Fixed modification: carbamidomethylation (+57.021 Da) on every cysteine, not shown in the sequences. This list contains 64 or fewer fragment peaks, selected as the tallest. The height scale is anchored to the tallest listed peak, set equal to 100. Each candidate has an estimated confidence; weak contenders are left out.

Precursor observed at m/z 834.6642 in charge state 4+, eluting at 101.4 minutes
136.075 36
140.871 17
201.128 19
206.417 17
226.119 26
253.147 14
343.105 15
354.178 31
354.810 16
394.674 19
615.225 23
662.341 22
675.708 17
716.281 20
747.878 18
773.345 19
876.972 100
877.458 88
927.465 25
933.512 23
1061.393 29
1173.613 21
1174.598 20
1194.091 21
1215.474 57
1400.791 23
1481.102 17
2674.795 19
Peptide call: DPESGETETDPGLAALPQQLLFVHQGETDLK
Estimated probability: 90%
Other possibilities: none
Modified residues: none
Mass error: +2.2 ppm
Backbone bonds with an ion: 9 of 30
Residues whose order the peaks leave open: D1-E6, E8-D10, P11-G12, L13-A15, P17-L21, F22-V23, H24-Q25, G26-K31
Ions assigned: {"662.34": "y6", "927.47": "y8", "1173.61": "y10", "876.97": "y15++", "933.51": "y16++", "615.23": "b6", "716.28": "b7", "1061.39": "b10", "1215.47": "b12", "226.12": "internal-PQ", "354.18": "internal-PQQ"}

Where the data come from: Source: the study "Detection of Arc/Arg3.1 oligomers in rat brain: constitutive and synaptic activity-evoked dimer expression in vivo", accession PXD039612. The sample analysed here came from Rattus norvegicus. Proteolysis: trypsin. Spectra were acquired by HCD fragmentation; the instrument was Orbitrap Exploris 480.